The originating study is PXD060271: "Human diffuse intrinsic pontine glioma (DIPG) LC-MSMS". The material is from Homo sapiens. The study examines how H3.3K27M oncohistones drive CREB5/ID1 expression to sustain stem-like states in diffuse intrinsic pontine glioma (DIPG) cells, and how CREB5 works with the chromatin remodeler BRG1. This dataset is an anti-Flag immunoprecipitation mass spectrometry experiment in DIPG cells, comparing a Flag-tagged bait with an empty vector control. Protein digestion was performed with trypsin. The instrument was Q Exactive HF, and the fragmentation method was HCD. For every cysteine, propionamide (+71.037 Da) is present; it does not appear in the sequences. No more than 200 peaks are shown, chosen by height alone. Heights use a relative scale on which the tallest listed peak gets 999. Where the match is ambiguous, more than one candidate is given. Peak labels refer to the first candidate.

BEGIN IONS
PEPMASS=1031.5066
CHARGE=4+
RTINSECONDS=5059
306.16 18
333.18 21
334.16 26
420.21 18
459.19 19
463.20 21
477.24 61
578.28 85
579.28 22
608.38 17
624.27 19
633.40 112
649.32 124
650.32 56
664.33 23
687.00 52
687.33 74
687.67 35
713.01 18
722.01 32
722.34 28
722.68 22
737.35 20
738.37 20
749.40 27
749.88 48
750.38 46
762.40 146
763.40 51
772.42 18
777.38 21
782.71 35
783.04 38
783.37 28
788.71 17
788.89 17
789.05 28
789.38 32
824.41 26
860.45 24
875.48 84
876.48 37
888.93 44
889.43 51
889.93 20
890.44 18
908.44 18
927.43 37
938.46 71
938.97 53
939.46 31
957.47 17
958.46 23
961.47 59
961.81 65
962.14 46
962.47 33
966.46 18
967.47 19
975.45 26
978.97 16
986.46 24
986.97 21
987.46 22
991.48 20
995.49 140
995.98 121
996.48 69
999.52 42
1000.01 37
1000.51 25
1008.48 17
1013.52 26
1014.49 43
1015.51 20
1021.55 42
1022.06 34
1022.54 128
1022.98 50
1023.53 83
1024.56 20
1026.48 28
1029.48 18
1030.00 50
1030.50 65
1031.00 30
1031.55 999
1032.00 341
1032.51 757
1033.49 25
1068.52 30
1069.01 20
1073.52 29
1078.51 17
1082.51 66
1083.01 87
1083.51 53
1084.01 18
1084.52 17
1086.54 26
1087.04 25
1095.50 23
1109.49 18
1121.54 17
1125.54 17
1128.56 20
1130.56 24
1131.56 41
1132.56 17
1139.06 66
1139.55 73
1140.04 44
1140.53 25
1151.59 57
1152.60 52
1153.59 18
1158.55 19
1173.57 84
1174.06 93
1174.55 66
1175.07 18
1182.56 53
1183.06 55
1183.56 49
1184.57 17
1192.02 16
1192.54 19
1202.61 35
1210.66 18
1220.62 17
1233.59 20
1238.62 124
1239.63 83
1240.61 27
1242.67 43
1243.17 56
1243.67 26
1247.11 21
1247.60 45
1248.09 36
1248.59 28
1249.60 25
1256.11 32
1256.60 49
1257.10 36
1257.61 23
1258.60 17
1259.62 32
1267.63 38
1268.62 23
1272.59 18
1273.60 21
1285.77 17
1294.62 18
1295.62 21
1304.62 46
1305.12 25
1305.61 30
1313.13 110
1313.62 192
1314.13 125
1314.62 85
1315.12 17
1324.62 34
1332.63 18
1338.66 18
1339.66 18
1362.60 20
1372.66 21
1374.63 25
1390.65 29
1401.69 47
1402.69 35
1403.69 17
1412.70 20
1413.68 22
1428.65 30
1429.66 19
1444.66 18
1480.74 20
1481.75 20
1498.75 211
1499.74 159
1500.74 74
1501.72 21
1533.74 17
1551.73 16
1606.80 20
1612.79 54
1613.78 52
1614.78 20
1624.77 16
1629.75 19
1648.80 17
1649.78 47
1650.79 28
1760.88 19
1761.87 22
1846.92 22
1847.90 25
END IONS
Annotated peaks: 333.18 -> y3 | 420.21 -> y4 | 477.24 -> y5 | 578.28 -> y6 | 649.32 -> y7 | 762.40 -> y8 | 875.48 -> y9 | 1022.54 -> y10 | 1151.59 -> y11 | 1238.62 -> y12 | 1401.69 -> y13 | 1498.75 -> y14 | 749.88 -> y14++ | 1612.79 -> y15 | 1324.62 -> y24++ | 1240.61 -> y34+++ | 1267.63 -> b12 | 1338.66 -> b13 | 738.37 -> b14++ | 788.89 -> b15++ | 824.41 -> b16++ | 888.93 -> b17++ | 938.46 -> b18++ | 995.49 -> b19++ | 1082.51 -> b20++ | 722.01 -> b20+++ | 1139.06 -> b21++ | 1182.56 -> b22++ | 788.71 -> b22+++ | 1256.11 -> b23++ | 1313.13 -> b24++ | 991.48 -> b27+++ | 1624.77 -> b29++ | 1220.62 -> y12-H2O | 1480.74 -> y14-H2O | 1073.52 -> b20-H2O++ | 1173.57 -> b22-H2O++ | 1247.11 -> b23-H2O++ | 1247.60 -> b23-NH3++ | 1304.62 -> b24-NH3++ | 1239.63 -> a12 | 624.27 -> int. PYSEF | 737.35 -> int. PYSEFI | 579.28 -> y6 iso1 | 650.32 -> y7 iso1 | 722.34 -> b20+++ iso1 | 722.68 -> b20+++ iso2 | 750.38 -> y14++ iso1 | 763.40 -> y8 iso1 | 789.05 -> b22+++ iso1 | 789.38 -> b22+++ iso2 | 876.48 -> y9 iso1 | 889.43 -> b17++ iso1 | 889.93 -> b17++ iso2 | 890.44 -> b17++ iso3 | 938.97 -> b18++ iso1 | 939.46 -> b18++ iso2 | 995.98 -> b19++ iso1 | 1083.01 -> b20++ iso1 | 1083.51 -> b20++ iso2 | 1084.01 -> b20++ iso3 | 1139.55 -> b21++ iso1 | 1140.04 -> b21++ iso2 | 1152.60 -> y11 iso1 | 1153.59 -> y11 iso2 | 1183.06 -> b22++ iso1 | 1183.56 -> b22++ iso2 | 1256.60 -> b23++ iso1 | 1257.10 -> b23++ iso2 | 1257.61 -> b23++ iso3 | 1268.62 -> b12 iso1 | 1305.12 -> b24-NH3++ iso1 | 1305.61 -> b24-NH3++ iso2 | 1313.62 -> b24++ iso1 | 1314.13 -> b24++ iso2 | 1314.62 -> b24++ iso3 | 1339.66 -> b13 iso1 | 1402.69 -> y13 iso1 | 1403.69 -> y13 iso2 | 1481.75 -> y14-H2O iso1 | 1499.74 -> y14 iso1 | 1500.74 -> y14 iso2 | 1613.78 -> y15 iso1 | 1614.78 -> y15 iso2
Proposed peptide: SNTTSKPSHLVDAHTAEVNCLSFNPYSEFILATGSADK [99%]
Molecular formula: C179H276N48O62S
Matched intensity: 45%
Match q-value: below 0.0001
Taxon: Homo sapiens
Precursor neutral mass: 4121.997 Da
Order not shown by the fragments: S1-T4, S5-D12, A36-K38